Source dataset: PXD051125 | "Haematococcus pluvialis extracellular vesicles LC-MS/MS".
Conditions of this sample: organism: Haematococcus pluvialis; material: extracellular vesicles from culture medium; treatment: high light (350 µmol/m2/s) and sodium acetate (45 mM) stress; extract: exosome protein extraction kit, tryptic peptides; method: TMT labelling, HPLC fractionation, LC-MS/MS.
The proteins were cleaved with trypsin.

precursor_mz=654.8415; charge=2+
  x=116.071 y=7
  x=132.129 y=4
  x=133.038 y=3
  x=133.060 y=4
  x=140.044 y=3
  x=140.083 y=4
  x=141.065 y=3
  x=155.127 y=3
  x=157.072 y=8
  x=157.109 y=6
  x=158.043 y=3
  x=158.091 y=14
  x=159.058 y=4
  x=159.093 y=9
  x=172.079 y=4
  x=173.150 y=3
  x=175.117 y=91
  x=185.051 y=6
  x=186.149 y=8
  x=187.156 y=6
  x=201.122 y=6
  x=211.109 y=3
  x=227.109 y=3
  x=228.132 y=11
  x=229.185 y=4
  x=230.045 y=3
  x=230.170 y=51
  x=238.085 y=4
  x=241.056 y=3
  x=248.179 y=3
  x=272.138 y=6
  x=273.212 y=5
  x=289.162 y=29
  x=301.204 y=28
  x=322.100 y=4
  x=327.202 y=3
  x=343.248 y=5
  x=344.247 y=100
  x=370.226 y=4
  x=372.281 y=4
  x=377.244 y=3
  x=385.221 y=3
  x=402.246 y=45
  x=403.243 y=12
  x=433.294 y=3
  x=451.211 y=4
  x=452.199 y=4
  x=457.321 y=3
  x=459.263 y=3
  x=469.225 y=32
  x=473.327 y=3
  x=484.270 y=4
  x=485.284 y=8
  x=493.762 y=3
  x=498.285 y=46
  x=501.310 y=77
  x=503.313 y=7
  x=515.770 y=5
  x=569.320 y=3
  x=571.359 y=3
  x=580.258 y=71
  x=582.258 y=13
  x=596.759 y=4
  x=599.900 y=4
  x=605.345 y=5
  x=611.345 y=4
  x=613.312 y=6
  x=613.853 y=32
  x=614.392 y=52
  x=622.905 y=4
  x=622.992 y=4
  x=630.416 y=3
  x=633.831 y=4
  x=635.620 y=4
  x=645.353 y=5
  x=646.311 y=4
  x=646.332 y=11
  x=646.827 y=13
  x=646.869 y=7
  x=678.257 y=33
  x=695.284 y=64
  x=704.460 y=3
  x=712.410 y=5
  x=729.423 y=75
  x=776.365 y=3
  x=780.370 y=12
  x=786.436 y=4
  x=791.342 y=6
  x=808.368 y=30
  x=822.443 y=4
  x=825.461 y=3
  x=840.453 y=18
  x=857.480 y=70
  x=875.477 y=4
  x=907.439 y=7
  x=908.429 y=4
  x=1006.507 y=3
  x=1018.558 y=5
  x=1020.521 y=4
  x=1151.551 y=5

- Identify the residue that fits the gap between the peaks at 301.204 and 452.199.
  The gap comes to 150.995. The residue that fits is cysteine (C) with trioxidation, residue mass 150.994.

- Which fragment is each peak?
  157.109 → y(1)-H2O
158.091 → y(1)-NH3
175.117 → y(1)
228.132 → int IN
230.170 → whole tag
272.138 → y(2)-NH3
273.212 → a(1)
289.162 → y(2)
301.204 → b(1)
327.202 → int VIN
385.221 → y(3)-NH3
402.246 → y(3)
452.199 → b(2)
501.310 → y(4)
580.258 → b(3)
614.392 → y(5)
646.332 → p-NH3++
678.257 → b(4)-NH3
695.284 → b(4)
729.423 → y(6)
780.370 → a(5)
791.342 → b(5)-NH3
808.368 → b(5)
840.453 → y(7)-NH3
857.480 → y(7)
907.439 → b(6)
1020.521 → b(7)

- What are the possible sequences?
  [TMT6plex]-AC[Trioxidation]QDLVINR [0.90]

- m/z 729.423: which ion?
  The ion y(6) gives the peak at m/z 729.423; it corresponds to the last 6 residues (DLVINR), charge 1+.

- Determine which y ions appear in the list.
  y1, y2, y3, y4, y5, y6 and y7.